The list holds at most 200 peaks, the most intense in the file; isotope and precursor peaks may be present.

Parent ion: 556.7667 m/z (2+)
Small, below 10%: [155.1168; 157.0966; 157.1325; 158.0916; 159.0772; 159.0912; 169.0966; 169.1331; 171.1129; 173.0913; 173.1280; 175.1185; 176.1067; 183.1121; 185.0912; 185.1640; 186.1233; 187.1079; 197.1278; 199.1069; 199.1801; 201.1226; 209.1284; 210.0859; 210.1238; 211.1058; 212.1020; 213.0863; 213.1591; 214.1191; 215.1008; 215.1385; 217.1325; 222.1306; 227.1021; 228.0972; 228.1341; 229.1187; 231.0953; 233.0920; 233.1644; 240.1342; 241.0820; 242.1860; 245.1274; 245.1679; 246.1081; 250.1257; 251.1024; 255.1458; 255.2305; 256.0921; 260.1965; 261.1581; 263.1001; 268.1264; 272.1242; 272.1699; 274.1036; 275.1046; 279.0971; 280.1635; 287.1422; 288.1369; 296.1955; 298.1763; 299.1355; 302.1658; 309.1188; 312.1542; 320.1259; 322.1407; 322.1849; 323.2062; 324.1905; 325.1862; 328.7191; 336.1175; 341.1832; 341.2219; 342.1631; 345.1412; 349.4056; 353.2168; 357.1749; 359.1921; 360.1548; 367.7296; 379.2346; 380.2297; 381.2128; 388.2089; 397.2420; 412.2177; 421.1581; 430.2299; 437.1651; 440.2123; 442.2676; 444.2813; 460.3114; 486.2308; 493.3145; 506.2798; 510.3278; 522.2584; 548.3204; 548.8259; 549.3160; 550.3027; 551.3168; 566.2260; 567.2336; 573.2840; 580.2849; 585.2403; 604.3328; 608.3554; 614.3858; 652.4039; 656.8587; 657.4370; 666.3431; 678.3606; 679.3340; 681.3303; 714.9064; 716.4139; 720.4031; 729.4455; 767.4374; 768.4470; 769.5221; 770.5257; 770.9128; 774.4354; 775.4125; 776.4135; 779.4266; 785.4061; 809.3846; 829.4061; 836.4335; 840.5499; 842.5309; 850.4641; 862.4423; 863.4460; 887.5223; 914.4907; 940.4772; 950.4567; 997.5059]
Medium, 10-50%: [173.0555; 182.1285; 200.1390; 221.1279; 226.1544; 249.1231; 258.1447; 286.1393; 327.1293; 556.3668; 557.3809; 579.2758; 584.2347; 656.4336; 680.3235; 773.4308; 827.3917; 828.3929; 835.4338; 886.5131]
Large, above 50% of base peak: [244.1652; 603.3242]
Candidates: {"DGLFTGYDPK": 0.99}
Monoisotopic mass: 1111.5186 Da; Explained intensity: 32%; Stretches of unproven order: P9-K10
Peak identities:
244.1652 y2
827.3917 y7
680.3235 y6
286.1393 b3
579.2758 y5
258.1447 a3
828.3929 y7 isotope
226.1544 y2-H2O
173.0555 b2
245.1679 y2 isotope
681.3303 y6 isotope
437.1651 TGYD internal
359.1921 y3
809.3846 y7-H2O
287.1422 b3 isotope
341.1832 y3-H2O
940.4772 y8
522.2584 y4
997.5059 y9
342.1631 y3-NH3
322.1407 TGY internal
268.1264 b3-H2O
336.1175 GYD internal
Another precursor seems to contribute: DGTAIPVTVIK (2+, m/z 557.33): y2 260.1965, b3 274.1036, b4 345.1412, y4 460.3114, y6 656.4336, y7 769.5221, y8 840.5499

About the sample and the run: The analysed material came from Aquifex aeolicus. Cleavage enzyme: trypsin. Instrument: Q Exactive, HCD.